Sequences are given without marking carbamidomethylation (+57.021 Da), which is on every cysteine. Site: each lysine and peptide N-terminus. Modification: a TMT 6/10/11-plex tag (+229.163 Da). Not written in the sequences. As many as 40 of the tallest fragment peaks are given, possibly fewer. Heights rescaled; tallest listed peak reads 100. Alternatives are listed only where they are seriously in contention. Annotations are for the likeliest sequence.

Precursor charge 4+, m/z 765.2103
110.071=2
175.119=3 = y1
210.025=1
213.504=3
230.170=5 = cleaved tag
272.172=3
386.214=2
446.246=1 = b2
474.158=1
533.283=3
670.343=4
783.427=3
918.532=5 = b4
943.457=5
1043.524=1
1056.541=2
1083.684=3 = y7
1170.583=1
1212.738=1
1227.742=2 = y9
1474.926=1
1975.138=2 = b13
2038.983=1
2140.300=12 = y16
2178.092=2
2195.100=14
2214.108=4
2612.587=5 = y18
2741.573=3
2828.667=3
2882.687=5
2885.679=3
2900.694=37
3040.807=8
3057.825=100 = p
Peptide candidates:
  TDKDGKGIQSLGSPIKVNQR (fairly confident)
Modified residues: only the fixed ones
Formula: C122[13C]16H237N33[15N]4O39
Explained intensity: 55%
Bonds covered: 5 of 19
Source protein: Sciellin (SCEL, O95171)
Measured neutral mass: 3056.812 Da

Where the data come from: Organism of origin: Homo sapiens. Enzyme used for proteolysis: trypsin. Data were collected on Q Exactive HF-X. Charge deconvolution was applied to those fragments whose charge was readable.